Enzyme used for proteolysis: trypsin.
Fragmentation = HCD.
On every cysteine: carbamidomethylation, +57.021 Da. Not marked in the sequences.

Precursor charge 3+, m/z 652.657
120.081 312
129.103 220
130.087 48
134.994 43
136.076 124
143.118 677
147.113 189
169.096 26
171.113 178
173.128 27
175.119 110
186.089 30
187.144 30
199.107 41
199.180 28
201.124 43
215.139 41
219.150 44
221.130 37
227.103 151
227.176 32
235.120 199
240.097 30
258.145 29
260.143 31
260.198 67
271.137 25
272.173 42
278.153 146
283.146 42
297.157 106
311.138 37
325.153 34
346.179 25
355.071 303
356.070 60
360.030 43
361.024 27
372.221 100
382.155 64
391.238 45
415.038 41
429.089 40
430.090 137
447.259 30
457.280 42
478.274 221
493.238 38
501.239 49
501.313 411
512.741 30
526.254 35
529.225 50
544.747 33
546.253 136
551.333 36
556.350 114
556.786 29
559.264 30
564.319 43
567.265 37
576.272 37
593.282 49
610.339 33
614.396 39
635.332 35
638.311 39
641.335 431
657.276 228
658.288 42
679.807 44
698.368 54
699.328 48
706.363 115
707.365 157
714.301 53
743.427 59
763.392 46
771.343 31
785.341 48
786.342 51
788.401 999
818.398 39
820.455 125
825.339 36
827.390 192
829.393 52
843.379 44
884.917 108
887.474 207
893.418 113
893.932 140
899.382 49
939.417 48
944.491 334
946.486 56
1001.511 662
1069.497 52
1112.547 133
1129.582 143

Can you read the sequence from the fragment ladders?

The precursor appears at m/z 652.657 with charge 3+; its neutral mass is 1954.949 Da.

Starting from water plus a proton (19.018), the y series reads from the C-terminus:
y1 147.113: +128.095 = K
y2 278.153: +131.040 = M
y3 391.238: +113.085 = L/I
y4 478.274: +87.036 = S
y5 641.335: +163.061 = Y
y6 788.401: +147.066 = F
y7 887.474: +99.073 = V
y8 944.491: +57.017 = G
y9 1001.511: +57.020 = G
y10 1129.582: +128.071 = Q
Between the last y ion and the whole peptide (MH+): 826.37 = a gap (residues unknown)

The b ladder begins at 1.007 (a proton) and is read from the N-terminus:
b2 171.113: +170.106 = tentatively A + V, or G + L/I, order unknown
b? 699.328: +528.215 = a gap (residues unknown)
b? 827.390: +128.062 = Q
b? 1069.497: +242.107 = tentatively E + L/I, or N + Q, order unknown

These singly charged ions give only part of the sequence: <gap 170.106><gap 528.215>QQGGVFYSLMK. Any L could be I.

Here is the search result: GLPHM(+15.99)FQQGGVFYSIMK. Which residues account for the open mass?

GL weighs 170.106, for the gap of 170.106.
PHM(+15.99)F weighs 528.215, for the gap of 528.215.
Calculated mass 1954.943 Da; observed 1954.949 Da.

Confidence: almost certain, 99%
Identified fragments: F immonium at 120.081; y1-H2O at 129.103; y1-NH3 at 130.087; Y immonium at 136.076; a2 at 143.118; y1 at 147.113; b2 at 171.113; int(SI-CO) at 173.128; int(QG) at 186.089; int(SI) at 201.124; int(PH) at 235.120; y2-H2O at 260.143; y2 at 278.153; int(FY-CO) at 283.146; int(FY) at 311.138; int(PHM(+15.99)) at 382.155; y3 at 391.238; y4 at 478.274; int(PHM(+15.99)F) at 529.225; y10-NH3 2+ at 556.786; b11-NH3 2+ at 576.272; b6-CH4SO at 635.332; y5 at 641.335; b6 at 699.328; b7-CH4SO at 763.392; int(PHM(+15.99)FQQ) at 785.341; y6 at 788.401; b7 at 827.390; y15-NH3 2+ at 884.917; y7 at 887.474; y15 2+ at 893.418; y8 at 944.491; y9 at 1001.511; b10 at 1069.497; y10-NH3 at 1112.547; y10 at 1129.582